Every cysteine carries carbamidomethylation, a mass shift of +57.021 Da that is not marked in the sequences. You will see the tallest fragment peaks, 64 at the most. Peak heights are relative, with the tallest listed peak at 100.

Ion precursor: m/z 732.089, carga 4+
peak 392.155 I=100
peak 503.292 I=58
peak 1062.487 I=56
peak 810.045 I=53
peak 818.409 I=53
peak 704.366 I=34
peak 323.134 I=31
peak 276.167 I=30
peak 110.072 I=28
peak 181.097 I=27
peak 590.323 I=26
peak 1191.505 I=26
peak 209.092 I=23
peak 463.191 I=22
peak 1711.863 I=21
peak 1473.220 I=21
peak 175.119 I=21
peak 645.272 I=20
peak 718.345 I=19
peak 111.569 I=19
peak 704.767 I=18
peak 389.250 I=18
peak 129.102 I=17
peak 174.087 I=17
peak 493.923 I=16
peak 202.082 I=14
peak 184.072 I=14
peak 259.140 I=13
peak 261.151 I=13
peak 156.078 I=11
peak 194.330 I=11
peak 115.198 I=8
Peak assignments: {"175.119": "y1 +R", "276.167": "y2 +T", "389.250": "y3 +I", "503.292": "y4 +N", "590.323": "y5 +S", "704.366": "y6 +N", "818.409": "y7 +N", "1062.487": "y9 +DE", "1191.505": "y10 +E", "259.140": "y2-NH3", "209.092": "b2-H2O", "323.134": "b3-H2O", "645.272": "b12-H2O++", "174.087": "internal NS-CO", "184.072": "internal NS-H2O", "202.082": "internal NS", "110.072": "immonium H"}
Peptide call: EPNSASSTHQMHVSLKEDENNSNITR 0.90
Mods: none | Elemental formula: C117H189N39O47S | Taxon: Homo sapiens | Neutral mass: 2924.327 Da | Residues whose order the peaks leave open: E1-K16, D18-E19

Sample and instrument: The sample is from Homo sapiens. The proteins had been digested by trypsin. Fragmented by HCD.